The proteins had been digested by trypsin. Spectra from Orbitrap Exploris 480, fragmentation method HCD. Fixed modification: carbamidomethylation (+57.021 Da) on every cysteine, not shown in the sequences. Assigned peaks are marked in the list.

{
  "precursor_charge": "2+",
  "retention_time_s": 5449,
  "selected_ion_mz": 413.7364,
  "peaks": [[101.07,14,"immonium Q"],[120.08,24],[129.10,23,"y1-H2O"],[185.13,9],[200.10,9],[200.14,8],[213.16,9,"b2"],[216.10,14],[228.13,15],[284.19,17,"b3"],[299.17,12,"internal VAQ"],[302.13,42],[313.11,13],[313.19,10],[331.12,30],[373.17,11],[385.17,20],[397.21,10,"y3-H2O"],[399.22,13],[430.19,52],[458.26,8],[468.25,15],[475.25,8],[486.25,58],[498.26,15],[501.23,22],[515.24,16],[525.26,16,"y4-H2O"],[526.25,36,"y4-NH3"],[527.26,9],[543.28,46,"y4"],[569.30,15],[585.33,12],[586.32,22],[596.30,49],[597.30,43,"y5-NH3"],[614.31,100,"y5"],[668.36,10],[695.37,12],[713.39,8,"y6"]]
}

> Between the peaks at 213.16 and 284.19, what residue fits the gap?
The step is 71.03; alanine (A) has residue mass 71.04 and matches it.

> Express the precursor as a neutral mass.
825.458 Da, found by subtracting 1.00728 from the m/z and multiplying the difference by 2.

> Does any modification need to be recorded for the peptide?
Modifications to report: none.

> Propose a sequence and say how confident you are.
LVAQMHK (85%)